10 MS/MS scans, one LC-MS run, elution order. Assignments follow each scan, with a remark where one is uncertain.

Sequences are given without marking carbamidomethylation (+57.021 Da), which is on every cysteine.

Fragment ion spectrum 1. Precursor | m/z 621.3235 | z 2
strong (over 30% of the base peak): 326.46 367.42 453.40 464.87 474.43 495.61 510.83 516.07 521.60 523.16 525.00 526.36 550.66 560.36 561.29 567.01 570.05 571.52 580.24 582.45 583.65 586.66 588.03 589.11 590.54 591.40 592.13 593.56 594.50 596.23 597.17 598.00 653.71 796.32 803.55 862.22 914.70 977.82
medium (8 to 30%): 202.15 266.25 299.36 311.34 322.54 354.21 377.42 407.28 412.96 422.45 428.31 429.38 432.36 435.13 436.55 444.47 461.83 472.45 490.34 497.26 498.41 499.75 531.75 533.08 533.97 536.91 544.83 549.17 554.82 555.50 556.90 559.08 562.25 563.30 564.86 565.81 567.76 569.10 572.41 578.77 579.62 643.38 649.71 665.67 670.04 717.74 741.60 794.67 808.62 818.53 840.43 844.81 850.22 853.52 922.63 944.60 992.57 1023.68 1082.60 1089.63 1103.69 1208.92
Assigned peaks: no ion series assigned
Leading candidate: no confident match

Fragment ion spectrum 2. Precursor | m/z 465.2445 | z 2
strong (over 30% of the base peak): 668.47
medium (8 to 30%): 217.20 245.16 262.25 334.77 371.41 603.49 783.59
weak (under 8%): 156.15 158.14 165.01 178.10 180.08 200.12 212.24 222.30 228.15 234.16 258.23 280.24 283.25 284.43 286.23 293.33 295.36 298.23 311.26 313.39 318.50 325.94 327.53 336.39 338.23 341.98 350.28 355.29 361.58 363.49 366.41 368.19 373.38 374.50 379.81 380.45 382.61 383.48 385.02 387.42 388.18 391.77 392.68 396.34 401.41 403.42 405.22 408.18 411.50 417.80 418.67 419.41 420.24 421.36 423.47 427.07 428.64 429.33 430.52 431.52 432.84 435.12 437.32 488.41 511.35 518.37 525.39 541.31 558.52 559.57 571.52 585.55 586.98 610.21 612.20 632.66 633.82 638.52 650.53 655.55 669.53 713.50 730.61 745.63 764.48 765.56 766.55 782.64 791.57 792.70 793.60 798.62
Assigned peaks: {"217.20": "y2-NH3+", "245.16": "b2-NH3+", "262.25": "b2+", "334.77": "y6++", "371.41": "y3+", "429.33": "b4-NH3+", "571.52": "y5+", "668.47": "y6+", "669.53": "y6+ isotope", "782.64": "y7+", "783.59": "b7+"}
Leading candidate: FNPSIHSK - moderate

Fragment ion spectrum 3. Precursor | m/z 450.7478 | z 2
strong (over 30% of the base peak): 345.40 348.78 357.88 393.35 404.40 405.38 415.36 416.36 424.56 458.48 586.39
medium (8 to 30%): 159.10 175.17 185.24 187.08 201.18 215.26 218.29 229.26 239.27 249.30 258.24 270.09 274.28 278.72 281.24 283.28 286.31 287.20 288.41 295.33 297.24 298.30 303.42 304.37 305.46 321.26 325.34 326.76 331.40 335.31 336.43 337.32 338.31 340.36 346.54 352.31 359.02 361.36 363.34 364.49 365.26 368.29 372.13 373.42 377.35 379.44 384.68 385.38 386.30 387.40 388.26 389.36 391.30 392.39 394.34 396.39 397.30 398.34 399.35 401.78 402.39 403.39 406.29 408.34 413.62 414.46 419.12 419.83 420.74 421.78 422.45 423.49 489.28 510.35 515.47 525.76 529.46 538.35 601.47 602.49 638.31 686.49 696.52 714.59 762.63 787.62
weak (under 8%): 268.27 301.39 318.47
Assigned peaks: {"159.10": "a2+", "175.17": "y1+", "187.08": "b2+", "287.20": "a3+", "345.40": "y3+", "357.88": "y7++", "372.13": "b4+", "458.48": "y4+", "529.46": "y5+", "586.39": "y6+"}
Leading candidate: GEQGAIGLR - very strong
Mods: none

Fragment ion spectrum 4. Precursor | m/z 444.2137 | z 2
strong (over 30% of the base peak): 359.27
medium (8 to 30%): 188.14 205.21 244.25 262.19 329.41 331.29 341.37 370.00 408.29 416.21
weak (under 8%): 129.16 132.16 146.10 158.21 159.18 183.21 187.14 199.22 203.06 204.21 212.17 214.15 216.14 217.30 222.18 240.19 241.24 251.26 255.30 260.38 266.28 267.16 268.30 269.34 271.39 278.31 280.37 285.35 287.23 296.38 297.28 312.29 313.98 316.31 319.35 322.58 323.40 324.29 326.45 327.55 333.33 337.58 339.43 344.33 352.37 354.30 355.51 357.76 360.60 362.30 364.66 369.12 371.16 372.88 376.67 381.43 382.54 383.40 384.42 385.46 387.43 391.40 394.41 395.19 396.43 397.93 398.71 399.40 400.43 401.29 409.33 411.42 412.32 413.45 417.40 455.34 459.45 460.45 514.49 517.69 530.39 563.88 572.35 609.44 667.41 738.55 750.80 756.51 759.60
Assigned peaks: no ion series assigned
Leading candidate: no reliable match

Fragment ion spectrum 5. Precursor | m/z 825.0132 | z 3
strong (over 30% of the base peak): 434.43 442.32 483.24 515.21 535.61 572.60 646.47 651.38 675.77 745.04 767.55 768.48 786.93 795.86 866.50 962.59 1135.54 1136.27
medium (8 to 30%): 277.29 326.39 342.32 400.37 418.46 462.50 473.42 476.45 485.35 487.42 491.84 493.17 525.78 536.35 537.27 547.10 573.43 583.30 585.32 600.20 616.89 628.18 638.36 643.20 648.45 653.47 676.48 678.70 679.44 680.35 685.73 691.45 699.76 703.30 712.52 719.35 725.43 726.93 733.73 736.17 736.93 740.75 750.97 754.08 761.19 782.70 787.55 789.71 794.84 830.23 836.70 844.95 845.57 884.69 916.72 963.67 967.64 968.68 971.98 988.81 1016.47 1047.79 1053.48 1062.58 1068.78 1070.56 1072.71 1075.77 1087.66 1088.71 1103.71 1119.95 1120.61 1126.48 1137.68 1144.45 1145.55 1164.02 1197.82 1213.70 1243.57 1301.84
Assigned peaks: {"400.37": "b5+", "515.21": "b6+", "537.27": "y5+", "572.60": "b12++", "703.30": "b15++", "745.04": "b16-H2O++", "754.08": "b16++", "767.55": "y7+", "866.50": "y8+", "967.64": "y9+", "1087.66": "b11+", "1088.71": "b11+ isotope", "1135.54": "b23++", "1144.45": "b12+", "1145.55": "b12+ isotope", "1164.02": "b24++"}
Leading candidate: TGPSGDPSDCIGSSSTTVDDEGFGK - very strong
Mods: only the fixed ones | Source protein: Protein timeless (tim, P49021)

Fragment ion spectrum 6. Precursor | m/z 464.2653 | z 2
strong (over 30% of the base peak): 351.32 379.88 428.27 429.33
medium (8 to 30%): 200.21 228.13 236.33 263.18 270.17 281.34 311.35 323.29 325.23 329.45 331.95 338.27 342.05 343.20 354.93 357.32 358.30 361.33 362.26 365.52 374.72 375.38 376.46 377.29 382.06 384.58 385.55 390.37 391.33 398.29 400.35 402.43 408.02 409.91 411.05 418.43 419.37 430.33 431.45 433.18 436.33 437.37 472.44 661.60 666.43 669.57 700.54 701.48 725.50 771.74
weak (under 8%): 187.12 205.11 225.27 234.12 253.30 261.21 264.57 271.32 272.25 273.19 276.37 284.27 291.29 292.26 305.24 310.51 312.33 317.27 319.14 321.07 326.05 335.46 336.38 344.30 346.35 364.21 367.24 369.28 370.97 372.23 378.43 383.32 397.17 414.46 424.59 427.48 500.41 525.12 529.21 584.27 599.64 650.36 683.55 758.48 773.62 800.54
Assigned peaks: no ion series assigned
Leading candidate: unknown

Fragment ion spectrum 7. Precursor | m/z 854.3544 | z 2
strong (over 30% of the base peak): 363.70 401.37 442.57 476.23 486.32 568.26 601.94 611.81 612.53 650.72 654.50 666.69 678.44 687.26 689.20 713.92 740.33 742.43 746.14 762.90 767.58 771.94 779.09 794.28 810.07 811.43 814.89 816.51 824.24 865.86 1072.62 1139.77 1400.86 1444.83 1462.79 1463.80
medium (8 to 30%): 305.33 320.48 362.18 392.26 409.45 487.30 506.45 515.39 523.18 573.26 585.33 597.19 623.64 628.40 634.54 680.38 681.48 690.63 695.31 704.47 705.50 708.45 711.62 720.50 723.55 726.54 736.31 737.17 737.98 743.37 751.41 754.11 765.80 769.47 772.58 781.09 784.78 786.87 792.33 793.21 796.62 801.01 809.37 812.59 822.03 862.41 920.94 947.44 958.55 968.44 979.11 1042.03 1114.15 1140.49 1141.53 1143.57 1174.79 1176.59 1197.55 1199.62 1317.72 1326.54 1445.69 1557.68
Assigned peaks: no ion series assigned
Leading candidate: not identified

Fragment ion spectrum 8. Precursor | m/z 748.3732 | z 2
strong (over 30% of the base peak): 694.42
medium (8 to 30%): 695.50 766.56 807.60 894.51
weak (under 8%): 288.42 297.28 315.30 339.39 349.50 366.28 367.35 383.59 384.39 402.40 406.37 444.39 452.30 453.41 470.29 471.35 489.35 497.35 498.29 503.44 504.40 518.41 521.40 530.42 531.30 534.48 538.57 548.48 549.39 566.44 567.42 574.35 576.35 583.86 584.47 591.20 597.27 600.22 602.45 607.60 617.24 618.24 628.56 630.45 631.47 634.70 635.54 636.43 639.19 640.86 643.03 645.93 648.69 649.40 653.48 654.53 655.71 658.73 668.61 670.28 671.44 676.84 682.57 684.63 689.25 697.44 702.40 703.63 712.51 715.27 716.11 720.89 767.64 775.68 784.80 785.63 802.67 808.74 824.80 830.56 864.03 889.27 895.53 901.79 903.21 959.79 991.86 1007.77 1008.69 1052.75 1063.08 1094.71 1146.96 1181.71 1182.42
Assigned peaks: no ion series assigned
Leading candidate: not identified

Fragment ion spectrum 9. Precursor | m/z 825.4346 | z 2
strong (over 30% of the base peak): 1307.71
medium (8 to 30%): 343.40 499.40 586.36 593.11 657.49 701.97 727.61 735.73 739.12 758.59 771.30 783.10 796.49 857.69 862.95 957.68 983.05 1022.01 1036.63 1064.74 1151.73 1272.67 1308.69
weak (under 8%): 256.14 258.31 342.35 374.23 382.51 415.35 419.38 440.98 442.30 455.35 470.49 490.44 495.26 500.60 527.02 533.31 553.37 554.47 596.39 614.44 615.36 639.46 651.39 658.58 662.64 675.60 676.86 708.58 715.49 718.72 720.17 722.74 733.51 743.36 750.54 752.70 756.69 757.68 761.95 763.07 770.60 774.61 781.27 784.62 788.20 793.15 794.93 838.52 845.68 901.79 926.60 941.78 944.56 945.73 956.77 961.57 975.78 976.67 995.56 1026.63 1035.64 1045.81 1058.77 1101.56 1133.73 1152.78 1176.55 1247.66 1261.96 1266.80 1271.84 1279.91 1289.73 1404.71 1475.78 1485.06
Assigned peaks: {"343.40": "b3+", "442.30": "y4+", "586.36": "a6+", "596.39": "b6-H2O+", "614.44": "b6+", "758.59": "b8+", "845.68": "b9+", "961.57": "y9-H2O+", "1036.63": "y10+", "1045.81": "b11+", "1279.91": "b13+", "1289.73": "y13-H2O+", "1307.71": "y13+", "1308.69": "y13+ isotope"}
Leading candidate: RSVTGLGSSISYASHK - very weak

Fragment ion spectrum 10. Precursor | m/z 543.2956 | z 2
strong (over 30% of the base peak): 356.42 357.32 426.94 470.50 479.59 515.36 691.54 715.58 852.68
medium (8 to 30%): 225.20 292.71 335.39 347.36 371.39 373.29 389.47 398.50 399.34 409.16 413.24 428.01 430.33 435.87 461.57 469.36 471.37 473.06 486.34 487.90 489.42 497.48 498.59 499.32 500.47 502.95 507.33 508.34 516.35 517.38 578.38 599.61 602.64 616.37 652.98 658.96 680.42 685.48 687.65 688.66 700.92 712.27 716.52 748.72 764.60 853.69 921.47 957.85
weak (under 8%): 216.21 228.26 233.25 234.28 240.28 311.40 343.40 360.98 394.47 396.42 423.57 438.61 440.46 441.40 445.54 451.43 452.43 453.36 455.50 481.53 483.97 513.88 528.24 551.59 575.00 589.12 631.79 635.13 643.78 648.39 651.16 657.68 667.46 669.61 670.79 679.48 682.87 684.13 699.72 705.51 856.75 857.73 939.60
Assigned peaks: no ion series assigned
Leading candidate: unassigned

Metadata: Organism of origin: Drosophila melanogaster. tagged TIM or PER with kinases, plus PRL-1 or PRL-1 dsRNA. Recorded for this sample: strain: S2; material: cells, immunoprecipitated gel band. The peptides come from proteins digested with trypsin. For these measurements the instrument was LTQ Orbitrap Elite and fragmentation was done by CID. Fragment masses are of low resolution, good to about 0.5 m/z.